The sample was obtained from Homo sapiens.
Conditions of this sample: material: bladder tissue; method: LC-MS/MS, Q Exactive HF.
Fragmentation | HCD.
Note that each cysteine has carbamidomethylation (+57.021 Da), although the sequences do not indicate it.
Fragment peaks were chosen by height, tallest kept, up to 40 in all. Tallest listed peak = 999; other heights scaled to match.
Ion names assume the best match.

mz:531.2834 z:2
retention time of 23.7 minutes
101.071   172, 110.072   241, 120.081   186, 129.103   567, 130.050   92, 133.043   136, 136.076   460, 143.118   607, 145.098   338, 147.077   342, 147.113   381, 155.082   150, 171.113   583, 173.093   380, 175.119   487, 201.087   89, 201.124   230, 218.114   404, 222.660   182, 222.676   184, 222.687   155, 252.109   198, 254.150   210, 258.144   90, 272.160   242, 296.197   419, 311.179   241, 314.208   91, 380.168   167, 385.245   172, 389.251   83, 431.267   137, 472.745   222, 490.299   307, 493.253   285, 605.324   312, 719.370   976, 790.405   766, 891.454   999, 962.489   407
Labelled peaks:
* 175.12 = y1 +R
* 389.25 = y3 +TL
* 490.30 = y4 +T
* 605.32 = y5 +D
* 719.37 = y6 +N
* 790.41 = y7 +A
* 891.45 = y8 +T
* 962.49 = y9 +A
* 171.11 = b2 +VA
* 272.16 = b3 +T
* 472.75 = y9-18^2+
* 254.15 = b3-18
* 143.12 = a2
* 145.10 = internal AT-28
* 155.08 = internal AT-18
* 173.09 = internal AT
Proposed peptide: VATANDTTLR
ID confidence: 0.99
Mods: none; Calculated mass: 1060.5513 Da; Precursor mass error: +0.9 ppm; Explained intensity: 56%; From protein: EARP and GARP complex-interacting protein 1 (EIPR1, Q53HC9); Neutral mass: 1060.552 Da